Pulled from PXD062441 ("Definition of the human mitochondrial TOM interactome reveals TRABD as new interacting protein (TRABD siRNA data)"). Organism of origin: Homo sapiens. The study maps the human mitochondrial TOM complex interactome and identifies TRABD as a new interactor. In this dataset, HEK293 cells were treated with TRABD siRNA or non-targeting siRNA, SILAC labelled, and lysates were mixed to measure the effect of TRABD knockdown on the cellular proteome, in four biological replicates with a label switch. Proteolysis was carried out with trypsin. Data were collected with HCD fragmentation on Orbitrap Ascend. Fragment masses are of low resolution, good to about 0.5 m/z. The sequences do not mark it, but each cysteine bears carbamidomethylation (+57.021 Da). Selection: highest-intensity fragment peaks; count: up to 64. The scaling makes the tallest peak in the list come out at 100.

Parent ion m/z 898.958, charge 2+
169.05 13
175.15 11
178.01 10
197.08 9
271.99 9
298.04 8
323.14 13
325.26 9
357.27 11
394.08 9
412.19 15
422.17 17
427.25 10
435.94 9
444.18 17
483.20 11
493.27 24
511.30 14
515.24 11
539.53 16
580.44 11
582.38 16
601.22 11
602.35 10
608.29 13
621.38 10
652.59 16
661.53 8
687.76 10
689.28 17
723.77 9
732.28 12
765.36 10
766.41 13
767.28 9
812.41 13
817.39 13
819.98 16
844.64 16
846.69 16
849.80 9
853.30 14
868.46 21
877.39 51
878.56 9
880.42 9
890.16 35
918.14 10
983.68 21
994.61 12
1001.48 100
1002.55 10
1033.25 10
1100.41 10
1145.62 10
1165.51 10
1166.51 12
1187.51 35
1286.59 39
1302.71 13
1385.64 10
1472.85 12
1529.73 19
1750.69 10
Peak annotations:
357.27  y3 +SDK[Label:13C(6)15N(2)]
444.18  y4 +S
515.24  y5 +A
689.28  y7 +SS
817.39  y8 +Q
1001.48  y10 +PS
1100.41  y11 +V
1187.51  y12 +S
1286.59  y13 +V
1385.64  y14 +V
1529.73  y16 +GS
765.36  y16 2+
169.05  b2 +AP
325.26  b4 +VG
412.19  b5 +S
511.30  b6 +V
427.25  y4-NH3
493.27  b6-H2O
483.20  a6
582.38  a7
890.16  precursor-H2O 2+
1002.55  y10 iso1
Proposed peptide: APVGSVVSVPSQSSASSDK[Label:13C(6)15N(2)] (confidence 0.99)
Formula: C68[13C]6H125N19[15N]2O30
Share of listed intensity explained: 46%
Bonds covered: 13 of 18
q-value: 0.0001
From protein: Arf-GAP domain and FG repeat-containing protein 1 (AGFG1, P52594)
Measured neutral mass: 1795.901 Da
Residues the ladder does not order: A1-P2, P10-S11, S17-K19